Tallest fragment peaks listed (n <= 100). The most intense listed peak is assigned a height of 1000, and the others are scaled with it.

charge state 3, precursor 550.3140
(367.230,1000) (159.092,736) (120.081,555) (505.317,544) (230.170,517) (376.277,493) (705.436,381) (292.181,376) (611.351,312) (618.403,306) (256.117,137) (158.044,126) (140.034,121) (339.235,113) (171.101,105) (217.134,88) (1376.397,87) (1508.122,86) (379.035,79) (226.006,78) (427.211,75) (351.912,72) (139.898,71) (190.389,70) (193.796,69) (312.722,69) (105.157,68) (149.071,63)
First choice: (tmt)-HPFFWSLEK(tmt) (0.99)
Error: +1.4 ppm | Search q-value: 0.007 | Residues whose order the peaks leave open: P2-F3, F4-W5
Peaks accounted for: 376.277 = y1; 505.317 = y2; 618.403 = y3; 705.436 = y4; 367.230 = b1; 611.351 = b3; 339.235 = a1; 120.081 = imm F; 159.092 = imm W; 230.170 = tag ion

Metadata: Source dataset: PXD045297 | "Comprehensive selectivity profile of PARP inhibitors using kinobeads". Source organism: Homo sapiens. Sample conditions: material: lysate mix of HEK293, K-562, HepG2 cells and placenta; method: kinobeads pull-down, TMT labelled. Digestion of the proteins employed trypsin.